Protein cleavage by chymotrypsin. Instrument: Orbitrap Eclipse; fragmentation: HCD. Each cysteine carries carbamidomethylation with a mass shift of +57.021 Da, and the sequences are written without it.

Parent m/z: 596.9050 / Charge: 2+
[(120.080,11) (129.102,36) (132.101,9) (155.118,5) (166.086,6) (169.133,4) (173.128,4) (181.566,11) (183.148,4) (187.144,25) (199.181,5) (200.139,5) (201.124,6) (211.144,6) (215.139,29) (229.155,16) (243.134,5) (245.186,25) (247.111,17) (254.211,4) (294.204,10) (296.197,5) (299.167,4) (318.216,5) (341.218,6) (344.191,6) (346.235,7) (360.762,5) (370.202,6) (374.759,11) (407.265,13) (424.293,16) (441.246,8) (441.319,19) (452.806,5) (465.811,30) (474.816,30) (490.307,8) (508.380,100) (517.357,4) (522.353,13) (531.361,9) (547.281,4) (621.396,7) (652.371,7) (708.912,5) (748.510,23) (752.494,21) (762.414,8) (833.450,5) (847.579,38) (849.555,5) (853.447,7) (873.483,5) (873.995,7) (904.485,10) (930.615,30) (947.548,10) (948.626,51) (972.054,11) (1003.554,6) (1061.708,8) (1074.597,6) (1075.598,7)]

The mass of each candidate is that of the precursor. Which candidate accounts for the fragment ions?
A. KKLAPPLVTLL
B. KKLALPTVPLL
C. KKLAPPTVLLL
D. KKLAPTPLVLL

A - KKLAPPLVTLL. Match counts for b and y ions: 14 for A, 8 for B, 9 for C and 9 for D.

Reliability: very strong, 99%
Assigned peaks: y1+ (132.101); internal-VT-CO (173.128); internal-PL-CO (183.148); internal-TL-CO (187.144); internal-VT (201.124); internal-PL (211.144); internal-TL (215.139); y2+ (245.186); b6++ (318.216); y3+ (346.235); b7++ (374.759); internal-PPLV (407.265); b8++ (424.293); b4+ (441.319); b9-H2O++ (465.811); b9++ (474.816); b10-H2O++ (522.353); b10++ (531.361); internal-PPLVTL (621.396); b7+ (748.510); y7+ (752.494); b8+ (847.579); b9-H2O+ (930.615); b9+ (948.626); b10+ (1061.708)